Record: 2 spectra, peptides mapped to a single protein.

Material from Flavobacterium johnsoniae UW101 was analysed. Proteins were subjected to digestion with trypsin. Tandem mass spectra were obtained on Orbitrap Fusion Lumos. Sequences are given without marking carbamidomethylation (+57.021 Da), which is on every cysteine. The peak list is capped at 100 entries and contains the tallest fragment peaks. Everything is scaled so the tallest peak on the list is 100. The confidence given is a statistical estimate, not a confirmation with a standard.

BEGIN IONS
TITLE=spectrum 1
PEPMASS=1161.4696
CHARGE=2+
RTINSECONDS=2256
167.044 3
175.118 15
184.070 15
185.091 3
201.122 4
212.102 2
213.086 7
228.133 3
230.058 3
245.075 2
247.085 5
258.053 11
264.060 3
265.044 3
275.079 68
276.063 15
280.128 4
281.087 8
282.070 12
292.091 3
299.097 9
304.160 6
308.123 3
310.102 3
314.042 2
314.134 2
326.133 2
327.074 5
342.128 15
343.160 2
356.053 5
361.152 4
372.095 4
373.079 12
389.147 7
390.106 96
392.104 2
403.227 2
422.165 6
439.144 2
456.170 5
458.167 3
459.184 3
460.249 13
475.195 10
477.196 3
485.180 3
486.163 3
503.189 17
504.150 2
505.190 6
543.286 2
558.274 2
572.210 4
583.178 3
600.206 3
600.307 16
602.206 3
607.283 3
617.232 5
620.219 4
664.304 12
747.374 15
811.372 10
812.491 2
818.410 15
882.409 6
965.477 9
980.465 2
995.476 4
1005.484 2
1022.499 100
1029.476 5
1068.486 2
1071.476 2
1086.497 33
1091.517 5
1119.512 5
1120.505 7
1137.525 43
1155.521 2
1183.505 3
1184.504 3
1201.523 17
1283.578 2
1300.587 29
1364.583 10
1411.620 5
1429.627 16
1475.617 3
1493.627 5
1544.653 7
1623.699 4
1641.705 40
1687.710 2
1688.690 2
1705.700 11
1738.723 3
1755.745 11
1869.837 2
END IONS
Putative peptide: NCDINPDEYN(deam)GFAFGM(ox)GVER
Est. probability: 0.99
Marked peaks:
mz,ion
175.118,y1
185.091,internal PD-CO
212.102,internal NP
213.086,internal PD
228.133,internal IN
245.075,internal DE
247.085,a2
258.053,b2-NH3
275.079,b2
276.063,internal CD
304.160,y2
342.128,internal PDE
343.160,internal DIN
361.152,internal GM(ox)GV
372.095,b3-H2O
373.079,b3-NH3
389.147,internal CDI
390.106,b3
403.227,y3
456.170,internal NPDE
460.249,y4
475.195,a4
485.180,b4-H2O
486.163,b4-NH3
503.189,b4
505.190,internal PDEY
543.286,y5-CH4SO
600.206,b5-NH3
600.307,y6-CH4SO
607.283,y5
617.232,b5
620.219,internal PDEYN(deam)
664.304,y6
747.374,y7-CH4SO
811.372,y7
818.410,y8-CH4SO
882.409,y8
965.477,y9-CH4SO
1022.499,y10-CH4SO
1029.476,y9
1068.486,y10-H2O
1086.497,y10
1137.525,y11-CH4SO
1183.505,y11-H2O
1184.504,y11-NH3
1201.523,y11
1300.587,y12-CH4SO
1364.583,y12
1429.627,y13-CH4SO
1475.617,y13-H2O
1493.627,y13
1544.653,y14-CH4SO
1641.705,y15-CH4SO
1687.710,y15-H2O
1688.690,y15-NH3
1705.700,y15
1755.745,y16-CH4SO

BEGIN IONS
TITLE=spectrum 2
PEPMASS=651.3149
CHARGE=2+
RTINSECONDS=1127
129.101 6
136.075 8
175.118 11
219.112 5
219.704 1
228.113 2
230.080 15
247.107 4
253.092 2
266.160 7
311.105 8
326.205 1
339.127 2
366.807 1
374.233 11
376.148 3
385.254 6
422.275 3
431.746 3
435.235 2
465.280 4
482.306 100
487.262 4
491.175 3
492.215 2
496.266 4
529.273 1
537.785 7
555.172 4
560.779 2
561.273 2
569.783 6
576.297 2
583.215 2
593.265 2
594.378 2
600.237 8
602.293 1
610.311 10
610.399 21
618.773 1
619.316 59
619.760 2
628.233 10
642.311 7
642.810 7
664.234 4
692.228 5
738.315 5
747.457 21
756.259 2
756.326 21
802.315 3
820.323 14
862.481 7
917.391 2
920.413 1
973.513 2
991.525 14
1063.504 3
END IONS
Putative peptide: YM(ox)EN(deam)HKPPIR
Est. probability: 0.99
Marked peaks:
mz,ion
136.075,Imm-Y
175.118,y1
247.107,b2-CH4SO
253.092,internal N(deam)H
266.160,internal HK
311.105,b2
374.233,y6++
376.148,b3-CH4SO
385.254,y3
431.746,y7++
465.280,y4-NH3
482.306,y4
487.262,y8-H2O++
491.175,b4-CH4SO
496.266,y8++
537.785,y9-CH4SO++
555.172,b4
560.779,y9-H2O++
561.273,y9-NH3++
569.783,y9++
610.399,y5
619.316,prec-CH4SO++
628.233,b5-CH4SO
642.311,prec-H2O++
642.810,prec-H2O++ 13C
664.234,a5
692.228,b5
747.457,y6
756.326,b6-CH4SO
802.315,b6-H2O
820.323,b6
862.481,y7
973.513,y8-H2O
991.525,y8

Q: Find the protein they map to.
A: Phenylalanine--tRNA ligase alpha subunit (pheS, A5FLW1).

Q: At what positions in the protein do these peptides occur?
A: YMENHKPPIR (175-184), NCDINPDEYNGFAFGMGVER (291-310).

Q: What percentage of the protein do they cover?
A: Covered residues: 30/339 (9%).